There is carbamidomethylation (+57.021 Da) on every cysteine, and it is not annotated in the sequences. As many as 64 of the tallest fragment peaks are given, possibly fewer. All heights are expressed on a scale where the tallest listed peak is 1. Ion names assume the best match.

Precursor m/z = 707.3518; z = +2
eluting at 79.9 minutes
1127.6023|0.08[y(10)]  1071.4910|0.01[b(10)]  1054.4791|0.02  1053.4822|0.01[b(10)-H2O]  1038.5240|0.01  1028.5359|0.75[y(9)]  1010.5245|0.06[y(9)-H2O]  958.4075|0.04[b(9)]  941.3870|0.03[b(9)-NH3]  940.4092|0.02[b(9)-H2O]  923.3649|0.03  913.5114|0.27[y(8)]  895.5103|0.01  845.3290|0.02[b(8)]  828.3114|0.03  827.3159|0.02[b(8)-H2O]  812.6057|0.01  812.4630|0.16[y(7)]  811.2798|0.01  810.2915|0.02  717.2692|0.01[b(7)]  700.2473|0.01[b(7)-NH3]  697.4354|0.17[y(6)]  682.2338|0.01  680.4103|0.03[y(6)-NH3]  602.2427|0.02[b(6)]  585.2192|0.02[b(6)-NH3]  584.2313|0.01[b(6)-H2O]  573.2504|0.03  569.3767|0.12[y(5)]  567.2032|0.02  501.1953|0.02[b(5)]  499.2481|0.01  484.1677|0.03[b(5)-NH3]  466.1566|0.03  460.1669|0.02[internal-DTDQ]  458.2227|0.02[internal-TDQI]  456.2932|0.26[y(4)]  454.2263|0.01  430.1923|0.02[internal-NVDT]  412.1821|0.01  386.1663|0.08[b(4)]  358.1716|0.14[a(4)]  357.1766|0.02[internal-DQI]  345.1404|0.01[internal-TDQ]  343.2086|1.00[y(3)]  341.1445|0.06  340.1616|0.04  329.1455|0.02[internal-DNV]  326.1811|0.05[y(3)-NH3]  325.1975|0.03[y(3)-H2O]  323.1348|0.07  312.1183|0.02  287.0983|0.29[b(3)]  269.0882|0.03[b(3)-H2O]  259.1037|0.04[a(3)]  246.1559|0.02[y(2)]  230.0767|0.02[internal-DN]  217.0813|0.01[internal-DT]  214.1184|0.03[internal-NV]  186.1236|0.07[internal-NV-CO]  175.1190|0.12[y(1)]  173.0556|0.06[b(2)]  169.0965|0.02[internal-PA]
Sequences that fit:
* GDNVDTDQIIPAR	confident, 99%
Modifications: none
Molecular formula: C58H96N18O23
Theoretical neutral mass: 1412.6896 Da
Error: -0.4 ppm
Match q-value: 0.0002
Species: Aquifex aeolicus
Measured neutral mass: 1412.689 Da
Order taken from the database: G1-D2

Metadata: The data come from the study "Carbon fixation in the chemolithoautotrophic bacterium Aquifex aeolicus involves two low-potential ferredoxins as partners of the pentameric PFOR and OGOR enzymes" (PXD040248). Sample origin: Aquifex aeolicus. Conditions of this sample: strain: VF5; material: cells; medium: SME mineral medium with thiosulfate under H2/CO2; time: late exponential phase; extract: total protein extract (5% SDS), S-Trap digestion. Peptides were produced with trypsin as the protease. MS/MS on Q Exactive, fragmentation by HCD.